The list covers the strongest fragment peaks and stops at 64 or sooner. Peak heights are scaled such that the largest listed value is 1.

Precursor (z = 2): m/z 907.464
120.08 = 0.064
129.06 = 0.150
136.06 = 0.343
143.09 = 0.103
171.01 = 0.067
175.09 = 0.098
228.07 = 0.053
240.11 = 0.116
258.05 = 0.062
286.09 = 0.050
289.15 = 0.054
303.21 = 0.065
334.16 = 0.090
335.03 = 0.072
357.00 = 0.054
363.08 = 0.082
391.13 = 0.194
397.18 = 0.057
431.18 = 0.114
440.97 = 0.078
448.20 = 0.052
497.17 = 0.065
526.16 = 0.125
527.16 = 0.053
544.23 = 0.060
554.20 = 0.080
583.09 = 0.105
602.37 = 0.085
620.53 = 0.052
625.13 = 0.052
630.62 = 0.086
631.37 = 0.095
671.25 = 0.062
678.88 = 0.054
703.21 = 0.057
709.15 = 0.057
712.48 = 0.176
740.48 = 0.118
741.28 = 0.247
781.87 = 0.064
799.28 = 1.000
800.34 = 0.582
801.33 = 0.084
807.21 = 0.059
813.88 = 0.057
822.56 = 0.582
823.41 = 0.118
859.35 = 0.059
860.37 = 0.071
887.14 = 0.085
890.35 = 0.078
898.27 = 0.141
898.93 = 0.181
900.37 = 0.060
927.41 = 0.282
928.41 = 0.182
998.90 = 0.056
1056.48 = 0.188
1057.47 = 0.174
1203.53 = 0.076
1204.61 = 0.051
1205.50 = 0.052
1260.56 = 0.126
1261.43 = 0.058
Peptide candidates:
1. GIYGYGFEKPSAIQQR (0.99)
Formula: C83H124N22O24
Calculated monoisotopic mass: 1812.9159 Da
Intensity explained: 67%
Cleavages seen: 12 of 15
Residues the ladder does not order: G1-I2, P10-A12
Ion assignments: 175.09 (y1); 303.21 (y2); 431.18 (y3); 544.23 (y4); 799.28 (y7); 927.41 (y8); 1056.48 (y9); 1203.53 (y10); 602.37 (y10++); 1260.56 (y11); 630.62 (y11++); 712.48 (y12++); 822.56 (y14++); 171.01 (b2); 334.16 (b3); 391.13 (b4); 554.20 (b5); 286.09 (y2-NH3); 143.09 (a2); 363.08 (a4); 526.16 (a5); 859.35 (a8); 741.28 (b7-NH3 or y13++); 898.27 (precursor-H2O++); 120.08 (Imm-F); 136.06 (Imm-Y); 800.34 (y7 iso1); 928.41 (y8 iso1); 1204.61 (y10 iso1); 1261.43 (y11 iso1)

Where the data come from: Species listed for the study: Drosophila melanogaster and Homo sapiens. Protease: trypsin. Instrument | Orbitrap Fusion. Fragment m/z values are accurate only to about 0.5.